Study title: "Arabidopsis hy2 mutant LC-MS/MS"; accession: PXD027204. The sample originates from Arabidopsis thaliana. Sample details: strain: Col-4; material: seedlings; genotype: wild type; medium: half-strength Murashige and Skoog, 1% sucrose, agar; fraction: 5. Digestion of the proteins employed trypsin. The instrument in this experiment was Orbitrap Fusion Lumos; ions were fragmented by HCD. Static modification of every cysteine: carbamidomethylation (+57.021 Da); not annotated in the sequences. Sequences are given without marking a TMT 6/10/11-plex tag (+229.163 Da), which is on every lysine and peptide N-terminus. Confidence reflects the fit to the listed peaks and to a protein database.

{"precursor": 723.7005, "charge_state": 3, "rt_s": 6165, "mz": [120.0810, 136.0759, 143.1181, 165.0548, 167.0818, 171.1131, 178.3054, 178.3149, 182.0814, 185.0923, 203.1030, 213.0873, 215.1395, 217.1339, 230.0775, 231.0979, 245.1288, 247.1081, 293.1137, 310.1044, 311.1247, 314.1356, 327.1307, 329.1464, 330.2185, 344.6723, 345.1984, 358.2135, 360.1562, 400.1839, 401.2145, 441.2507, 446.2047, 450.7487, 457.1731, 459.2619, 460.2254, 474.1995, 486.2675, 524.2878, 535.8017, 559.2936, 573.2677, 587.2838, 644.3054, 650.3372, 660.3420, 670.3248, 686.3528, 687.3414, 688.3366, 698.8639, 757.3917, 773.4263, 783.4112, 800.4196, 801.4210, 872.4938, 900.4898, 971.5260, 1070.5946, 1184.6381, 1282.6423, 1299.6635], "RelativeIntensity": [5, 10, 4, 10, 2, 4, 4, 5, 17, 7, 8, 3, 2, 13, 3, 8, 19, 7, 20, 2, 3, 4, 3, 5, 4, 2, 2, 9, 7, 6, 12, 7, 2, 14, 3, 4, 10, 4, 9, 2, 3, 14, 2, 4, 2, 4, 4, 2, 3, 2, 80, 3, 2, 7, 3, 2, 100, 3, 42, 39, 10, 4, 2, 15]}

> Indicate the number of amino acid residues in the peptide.
Its length is 17 residues.

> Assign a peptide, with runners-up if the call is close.
- DDVELVAVNDPFITTEY (0.99)

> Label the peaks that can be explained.
* 801.42 = b5
* 688.34 = b4
* 900.49 = b6
* 971.53 = b7
* 293.11 = y2-H2O
* 245.13 = internal-PF
* 182.08 = y1
* 1299.66 = b10
* 559.29 = b3
* 217.13 = internal-PF-CO
* 460.23 = b2
* 1070.59 = b8
* 136.08 = Imm-Y
* 358.21 = internal-PFI
* 231.10 = internal-TE
* 203.10 = internal-TT
* 185.09 = internal-DP-CO
* 773.43 = a5
* 360.16 = internal-DPF
* 400.18 = internal-AVND
* 120.08 = Imm-F
* 329.15 = internal-VND
* 171.11 = internal-VA
* 459.26 = internal-PFIT
* 143.12 = internal-VA-CO
* 660.34 = a4
* 1184.64 = b9
* 474.20 = internal-NDPF
* 213.09 = internal-DP
* 327.13 = internal-NDP
* 230.08 = internal-ND
* 311.12 = y2
* 783.41 = b5-H2O
* 872.49 = a6
* 1282.64 = b10-NH3
* 345.20 = b1
* 670.32 = b4-H2O
* 215.14 = internal-IT

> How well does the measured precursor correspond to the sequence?
Using the theoretical m/z of 723.6982, one obtains an error of +3.2 ppm.

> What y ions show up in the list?
y1 and y2.